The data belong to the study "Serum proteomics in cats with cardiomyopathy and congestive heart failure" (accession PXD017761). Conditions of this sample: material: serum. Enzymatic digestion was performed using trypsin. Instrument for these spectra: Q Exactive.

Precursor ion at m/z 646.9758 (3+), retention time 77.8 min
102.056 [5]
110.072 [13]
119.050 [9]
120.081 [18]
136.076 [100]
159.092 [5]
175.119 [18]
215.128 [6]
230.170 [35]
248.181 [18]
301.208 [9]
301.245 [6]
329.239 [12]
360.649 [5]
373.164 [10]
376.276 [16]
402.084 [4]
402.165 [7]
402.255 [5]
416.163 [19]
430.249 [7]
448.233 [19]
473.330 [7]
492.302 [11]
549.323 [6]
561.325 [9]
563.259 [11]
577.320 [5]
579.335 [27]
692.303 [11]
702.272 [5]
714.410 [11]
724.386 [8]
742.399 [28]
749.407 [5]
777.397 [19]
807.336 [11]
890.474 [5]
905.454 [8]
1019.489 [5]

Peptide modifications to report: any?
Yes; a TMT 6/10/11-plex tag on the N-terminus, deamidation on N10 and carbamidomethylation on C11.

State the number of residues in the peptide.
Its length is 13 residues.

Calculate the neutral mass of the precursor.
The expression (m/z − 1.00728) × 3 evaluates to 1937.906 Da.

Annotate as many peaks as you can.
y1 +R (175.119), y3 +C[Carbamidomethyl]I (448.233), y4 +N[Deamidated] (563.259), y5 +E (692.303), y6 +D (807.336), b1 +[TMT6plex]-V (329.239), b2 +Y (492.302), b3 +S (579.335), b4 +Y (742.399), b5 +Y (905.454), b3-H2O (561.325), b4-H2O (724.386), a1 (301.245), imm E (102.056), imm Y (136.076), whole tag (230.170)

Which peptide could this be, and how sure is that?
1) [TMT6plex]-VYSYYNLDEN[Deamidated]C[Carbamidomethyl]IR - almost certain, 99%

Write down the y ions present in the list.
y1, y3, y4, y5 and y6.

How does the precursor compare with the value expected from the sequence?
m/z calculated: 646.9750. Resulting error: +1.2 ppm.

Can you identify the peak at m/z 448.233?
m/z 448.233 is due to y3, that is, the last 3 residues (CIR), charge 1+.

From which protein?
Complement C3 (C3, A0ABI8ASK7), residues 1557 to 1569.